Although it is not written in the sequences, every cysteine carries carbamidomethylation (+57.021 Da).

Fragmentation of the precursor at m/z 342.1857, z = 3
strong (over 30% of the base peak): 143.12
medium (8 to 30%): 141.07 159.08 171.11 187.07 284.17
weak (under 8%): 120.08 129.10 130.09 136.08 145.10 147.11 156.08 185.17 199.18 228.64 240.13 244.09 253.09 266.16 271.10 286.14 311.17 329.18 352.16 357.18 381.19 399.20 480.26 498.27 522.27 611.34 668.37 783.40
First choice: AVADGLVDHK (confidence 99%)
Chemical formula: C44H73N13O15 | Error: +0.4 ppm | Explained intensity: 85% | Backbone bonds with an ion: 7 of 9 | Precursor neutral mass: 1023.535 Da
Peak annotations:
- y1-H2O, 129.10
- y1-NH3, 130.09
- a2, 143.12
- y1, 147.11
- int AD-CO, 159.08
- b2, 171.11
- int AD, 187.07
- int ADG, 244.09
- int DH, 253.09
- y2-H2O, 266.16
- y2, 284.17
- int VAD, 286.14
- a4, 329.18
- int VDH, 352.16
- b4, 357.18
- y3-H2O, 381.19
- y3, 399.20
- y4-H2O, 480.26
- y4, 498.27
- y6, 668.37
- y7, 783.40

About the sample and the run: The digest was prepared with trypsin. Fragmentation by HCD; spectra measured on Q Exactive HF.